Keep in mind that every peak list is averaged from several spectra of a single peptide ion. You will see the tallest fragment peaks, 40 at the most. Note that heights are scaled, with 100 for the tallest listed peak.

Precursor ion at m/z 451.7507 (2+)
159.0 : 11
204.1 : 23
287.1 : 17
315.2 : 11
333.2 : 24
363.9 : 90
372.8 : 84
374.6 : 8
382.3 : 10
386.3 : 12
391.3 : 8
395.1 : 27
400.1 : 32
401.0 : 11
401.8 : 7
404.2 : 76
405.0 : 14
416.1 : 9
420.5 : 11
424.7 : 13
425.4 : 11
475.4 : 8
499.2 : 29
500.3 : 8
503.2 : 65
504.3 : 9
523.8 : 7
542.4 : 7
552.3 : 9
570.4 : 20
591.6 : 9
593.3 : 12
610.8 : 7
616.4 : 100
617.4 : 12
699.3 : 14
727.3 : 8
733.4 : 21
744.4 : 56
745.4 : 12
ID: SAQLVAEGK
Estimated confidence: 99%
Share of listed intensity explained: 68%; Cleavages seen: 6 of 8; Order taken from the database: S1-A2, G8-K9
Annotation: b2+ = 159.0, y2+ = 204.1, b3+ = 287.1, y3+ = 333.2, y7++ = 372.8, b4+ = 400.1, b4+ iso1 = 401.0, y4+ = 404.2, b5+ = 499.2, b5+ iso1 = 500.3, y5+ = 503.2, y5+ iso1 = 504.3, a6+ = 542.4, b6-H2O+ = 552.3, b6+ = 570.4, y6+ = 616.4, y6+ iso1 = 617.4, b7+ = 699.3, y7-NH3+ = 727.3, y7+ = 744.4, y7+ iso1 = 745.4

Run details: The sample comes from Schizosaccharomyces pombe. How were the ions fragmented? By CID. Fragment masses are of low resolution, good to about 0.5 m/z.